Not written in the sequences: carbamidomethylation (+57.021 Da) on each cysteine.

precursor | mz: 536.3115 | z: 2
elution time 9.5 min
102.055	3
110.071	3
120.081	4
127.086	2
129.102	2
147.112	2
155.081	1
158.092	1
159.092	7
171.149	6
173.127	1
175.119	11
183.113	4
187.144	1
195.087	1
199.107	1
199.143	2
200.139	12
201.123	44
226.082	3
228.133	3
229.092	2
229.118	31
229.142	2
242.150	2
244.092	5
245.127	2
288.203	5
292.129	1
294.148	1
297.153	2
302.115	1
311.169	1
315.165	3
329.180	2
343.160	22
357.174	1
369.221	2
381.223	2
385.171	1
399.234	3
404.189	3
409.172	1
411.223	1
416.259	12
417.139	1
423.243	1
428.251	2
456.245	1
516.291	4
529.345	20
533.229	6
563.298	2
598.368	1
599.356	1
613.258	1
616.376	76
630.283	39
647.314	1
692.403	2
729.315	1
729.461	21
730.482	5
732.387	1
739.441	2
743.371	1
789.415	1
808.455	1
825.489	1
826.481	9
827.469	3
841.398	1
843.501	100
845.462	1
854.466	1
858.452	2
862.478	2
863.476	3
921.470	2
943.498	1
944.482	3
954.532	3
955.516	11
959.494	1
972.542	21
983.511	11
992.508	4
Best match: VENLSIQLR, 99%
Modifications: none
Intensity explained: 72%
Bonds covered: 8 of 8
Order taken from the database: none
Interpreted peaks: 102.055 = E immonium; 158.092 = y1-NH3; 175.119 = y1; 200.139 = internal NL-CO; 201.123 = a2; 226.082 = internal EN-H2O; 228.133 = internal NL; 229.118 = b2; 242.150 = internal IQ; 244.092 = internal EN; 288.203 = y2; 311.169 = internal SIQ-H2O; 315.165 = a3; 329.180 = internal SIQ; 343.160 = b3; 357.174 = internal ENL; 399.234 = y3-NH3; 416.259 = y3; 428.251 = a4; 456.245 = b4; 529.345 = y4; 598.368 = y5-H2O; 616.376 = y5; 729.461 = y6; 825.489 = y7-H2O; 826.481 = y7-NH3; 843.501 = y7; 954.532 = y8-H2O; 955.516 = y8-NH3; 972.542 = y8

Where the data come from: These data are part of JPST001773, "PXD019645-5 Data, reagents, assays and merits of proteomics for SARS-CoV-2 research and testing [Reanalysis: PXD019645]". The enzyme used for digestion was trypsin. Measured on Orbitrap Fusion Lumos.